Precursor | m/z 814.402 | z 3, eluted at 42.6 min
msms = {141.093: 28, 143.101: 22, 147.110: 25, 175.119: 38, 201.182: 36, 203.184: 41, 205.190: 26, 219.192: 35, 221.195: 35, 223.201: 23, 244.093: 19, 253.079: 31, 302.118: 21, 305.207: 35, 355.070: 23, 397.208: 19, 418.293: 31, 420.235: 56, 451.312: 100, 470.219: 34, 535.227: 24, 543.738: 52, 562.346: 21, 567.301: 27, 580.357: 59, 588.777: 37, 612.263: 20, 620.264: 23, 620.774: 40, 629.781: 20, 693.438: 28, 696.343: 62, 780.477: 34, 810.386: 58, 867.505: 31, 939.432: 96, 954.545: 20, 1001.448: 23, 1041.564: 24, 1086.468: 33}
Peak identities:
  451.312 y1
  580.357 y2
  693.438 y3
  780.477 y4
  867.505 y5
  954.545 y6
  1041.564 y7
  420.235 b1
  567.301 b2
  696.343 b3
  810.386 b4
  939.432 b5
  1086.468 b6
  562.346 y2-H2O
  244.093 EN internal
  305.207 intact tag
Peptide matches:
1. [iTRAQ8plex]-DFENEM[Oxidation]ATAASSSSLEK[iTRAQ8plex] (prob. 99%)
Calculated monoisotopic mass: 2440.1889 Da
Explained intensity: 50%
Backbone bonds with an ion: 13 of 16
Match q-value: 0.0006
Measured neutral mass: 2440.184 Da
Cleavage: one end was not made by the enzyme

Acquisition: Species sampled: Sus scrofa domesticus. Sample conditions: run type: fraction series; strain: Duroc x Landrace x Large White crossbred; material: longissimus dorsi skeletal muscle; multiplexed diets: control (1.31% lysine), lysine deficiency (0.83% lysine), lysine rescue, pooled reference; fraction: 8. Digestion enzyme: trypsin. Setup: Orbitrap Fusion, HCD.